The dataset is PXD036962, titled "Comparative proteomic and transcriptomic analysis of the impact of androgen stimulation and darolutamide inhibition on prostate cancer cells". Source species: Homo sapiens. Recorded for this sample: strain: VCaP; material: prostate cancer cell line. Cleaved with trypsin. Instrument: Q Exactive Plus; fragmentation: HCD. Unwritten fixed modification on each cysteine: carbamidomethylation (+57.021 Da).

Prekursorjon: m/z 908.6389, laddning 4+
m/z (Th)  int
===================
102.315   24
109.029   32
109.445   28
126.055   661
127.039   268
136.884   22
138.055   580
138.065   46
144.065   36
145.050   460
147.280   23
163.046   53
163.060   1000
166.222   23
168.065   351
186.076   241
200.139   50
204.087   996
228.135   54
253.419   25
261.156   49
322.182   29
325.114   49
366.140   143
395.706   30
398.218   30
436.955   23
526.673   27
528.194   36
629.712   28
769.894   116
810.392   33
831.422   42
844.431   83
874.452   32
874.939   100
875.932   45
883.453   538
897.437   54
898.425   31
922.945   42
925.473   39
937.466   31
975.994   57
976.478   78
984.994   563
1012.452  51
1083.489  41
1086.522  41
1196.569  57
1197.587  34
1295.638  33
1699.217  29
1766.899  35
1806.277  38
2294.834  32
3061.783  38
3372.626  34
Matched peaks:
  261.156 y2 +NK
  398.218 y3 +H
  897.437 y8
  1012.452 y9 +D
  1083.489 y10 +A
  1196.569 y11 +L
  1295.638 y12 +V
  769.894 y15++ +SGV
  228.135 b2 +NI
  810.392 b16++
  200.139 a2
  138.055 ox HexNAc fragment
  144.065 ox HexNAc fragment
  168.065 ox HexNAc-2H2O
  186.076 ox HexNAc-H2O
  204.087 ox HexNAc
  366.140 ox HexHexNAc
  528.194 ox Hex2HexNAc
  883.453 Y0++
  984.994 Y1++
  1086.522 Y2++
Best hit: N[+1864.6342]ISGVVLADHSGAFHNK via the M+1 peak
P(correct): 0.90
Mods: an N-glycan of composition HexNAc2Hex9 on N1
Molecular formula: C147H236N26O79
Calculated mass: 3629.5249 Da
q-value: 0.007
Observed mass: 3630.526 Da (M+1 peak)
Residues the ladder does not order: N1-I2, S3-V5, H10-F14